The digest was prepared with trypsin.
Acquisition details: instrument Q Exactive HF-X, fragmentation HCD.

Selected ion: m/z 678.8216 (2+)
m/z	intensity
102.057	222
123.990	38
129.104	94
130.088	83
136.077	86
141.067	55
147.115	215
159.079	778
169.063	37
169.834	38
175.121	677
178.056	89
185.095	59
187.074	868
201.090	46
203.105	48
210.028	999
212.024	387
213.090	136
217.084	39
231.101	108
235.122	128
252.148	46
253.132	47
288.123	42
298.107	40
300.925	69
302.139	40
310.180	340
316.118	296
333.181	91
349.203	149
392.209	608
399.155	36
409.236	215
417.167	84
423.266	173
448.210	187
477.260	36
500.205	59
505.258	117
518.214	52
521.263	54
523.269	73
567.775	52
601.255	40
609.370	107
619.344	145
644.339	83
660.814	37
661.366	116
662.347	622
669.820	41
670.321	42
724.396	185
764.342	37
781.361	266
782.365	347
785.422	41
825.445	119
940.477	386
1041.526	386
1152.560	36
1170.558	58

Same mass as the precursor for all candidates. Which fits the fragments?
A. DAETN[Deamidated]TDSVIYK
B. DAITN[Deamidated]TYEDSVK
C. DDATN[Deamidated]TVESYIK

DAETN[Deamidated]TDSVIYK, choice A.

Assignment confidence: 99%
Peak identities: 187.074: b2 | 159.079: a2 | 940.477: y8 | 1041.526: y9 | 310.180: y2 | 316.118: b3 | 102.057: immonium E | 147.115: y1 | 724.396: y6 | 423.266: y3 | 825.445: y7 | 609.370: y5 | 129.104: y1-H2O | 136.077: immonium Y | 417.167: b4 | 130.088: y1-NH3 | 1170.558: y10 | 521.263: y9 2+ | 670.321: prec-H2O 2+ isotope | 288.123: a3 | 669.820: prec-H2O 2+ | 298.107: b3-H2O | 302.139: internal AET | 169.063: b2-H2O | 1152.560: y10-H2O | 399.155: b4-H2O